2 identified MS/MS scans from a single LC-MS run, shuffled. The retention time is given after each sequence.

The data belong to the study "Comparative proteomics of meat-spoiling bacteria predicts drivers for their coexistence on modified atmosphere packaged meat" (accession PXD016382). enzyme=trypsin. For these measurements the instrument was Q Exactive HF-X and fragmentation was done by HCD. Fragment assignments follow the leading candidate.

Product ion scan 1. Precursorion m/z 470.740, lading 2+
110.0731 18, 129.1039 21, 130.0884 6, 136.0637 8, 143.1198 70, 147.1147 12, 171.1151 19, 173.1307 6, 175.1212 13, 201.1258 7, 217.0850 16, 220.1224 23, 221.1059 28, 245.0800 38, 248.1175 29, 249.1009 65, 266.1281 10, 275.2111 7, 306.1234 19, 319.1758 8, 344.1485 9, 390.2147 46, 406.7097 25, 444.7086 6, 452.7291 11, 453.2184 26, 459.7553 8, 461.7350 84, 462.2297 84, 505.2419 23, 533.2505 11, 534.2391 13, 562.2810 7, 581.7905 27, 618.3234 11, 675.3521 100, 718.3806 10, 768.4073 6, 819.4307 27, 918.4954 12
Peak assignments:
- y1 +R, 175.1212
- y3 +GS, 319.1758
- y4 +A, 390.2147
- y5 +D, 505.2419
- y6 +L, 618.3234
- y7 +G, 675.3521
- y8++ +H, 406.7097
- b2 +QH, 266.1281
- b2-H2O, 248.1175
- b2-NH3, 249.1009
- b3-NH3, 306.1234
- b5-H2O, 533.2505
- b5-NH3, 534.2391
- precursor-H2O++, 461.7350
- precursor-NH3++, 462.2297
- int GL-CO, 143.1198
- int GL, 171.1151
- imm H, 110.0731
Best match: QHGLDAGSR
Probability: 0.99
Retention time: 26.0 min

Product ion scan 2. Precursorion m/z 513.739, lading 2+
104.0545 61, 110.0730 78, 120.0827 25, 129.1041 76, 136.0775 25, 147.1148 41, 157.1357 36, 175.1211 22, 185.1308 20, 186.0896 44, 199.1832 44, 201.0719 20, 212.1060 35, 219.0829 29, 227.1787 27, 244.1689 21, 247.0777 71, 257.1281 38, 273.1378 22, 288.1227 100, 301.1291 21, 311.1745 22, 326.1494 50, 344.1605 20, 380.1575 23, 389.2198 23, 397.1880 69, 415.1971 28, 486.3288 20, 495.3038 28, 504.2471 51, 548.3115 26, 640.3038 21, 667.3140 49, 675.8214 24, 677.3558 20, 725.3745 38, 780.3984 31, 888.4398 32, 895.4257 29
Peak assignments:
- y1 +K, 147.1148
- y3 +NQ, 389.2198
- y4 +N[Deamidated], 504.2471
- y5 +Y, 667.3140
- y6 +L, 780.3984
- y7 +D, 895.4257
- b2 +MD, 247.0777
- y1-H2O, 129.1041
- a2, 219.0829
- imm M, 104.0545
- imm Y, 136.0775
Best match: MDLYN[Deamidated]NQK
Probability: 0.95
Retention time: 34.1 min